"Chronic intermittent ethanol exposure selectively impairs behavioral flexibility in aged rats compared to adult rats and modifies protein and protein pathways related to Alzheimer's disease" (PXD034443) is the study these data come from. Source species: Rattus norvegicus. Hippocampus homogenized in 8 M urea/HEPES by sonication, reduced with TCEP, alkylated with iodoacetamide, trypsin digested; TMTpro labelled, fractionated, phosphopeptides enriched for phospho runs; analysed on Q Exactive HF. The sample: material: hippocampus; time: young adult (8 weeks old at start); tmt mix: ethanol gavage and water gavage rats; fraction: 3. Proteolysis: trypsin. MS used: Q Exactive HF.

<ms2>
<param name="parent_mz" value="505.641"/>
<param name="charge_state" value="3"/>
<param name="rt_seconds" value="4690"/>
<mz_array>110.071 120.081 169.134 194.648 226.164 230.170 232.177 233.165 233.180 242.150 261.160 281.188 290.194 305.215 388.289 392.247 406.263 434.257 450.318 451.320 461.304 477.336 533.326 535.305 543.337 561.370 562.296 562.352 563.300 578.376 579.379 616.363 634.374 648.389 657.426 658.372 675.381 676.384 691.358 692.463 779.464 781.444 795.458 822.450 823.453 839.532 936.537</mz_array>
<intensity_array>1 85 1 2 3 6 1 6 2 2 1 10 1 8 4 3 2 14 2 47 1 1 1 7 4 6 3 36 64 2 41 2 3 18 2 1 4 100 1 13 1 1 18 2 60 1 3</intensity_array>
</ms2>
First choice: [+304.2071]-EELFIQK[+304.2071] [very strong, 99%]
Molecular formula: C58[13C]14H117N11[15N]4O19
Calculated mass: 1513.9001 Da
Bonds covered: 6 of 6
Precursor neutral mass: 1513.901 Da
Order not fixed by the main ion series: none
Peak labels: 451.320 -> y1, 226.164 -> y1++, 579.379 -> y2, 290.194 -> y2++, 692.463 -> y3, 839.532 -> y4, 434.257 -> b1, 563.300 -> b2, 676.384 -> b3, 823.453 -> b4, 936.537 -> b5, 561.370 -> y2-H2O, 562.352 -> y2-NH3, 658.372 -> b3-H2O, 406.263 -> a1, 535.305 -> a2, 648.389 -> a3, 795.458 -> a4, 233.165 -> internal-LF-CO, 242.150 -> internal-IQ, 261.160 -> internal-LF, 120.081 -> imm(F), 305.215 -> tag ion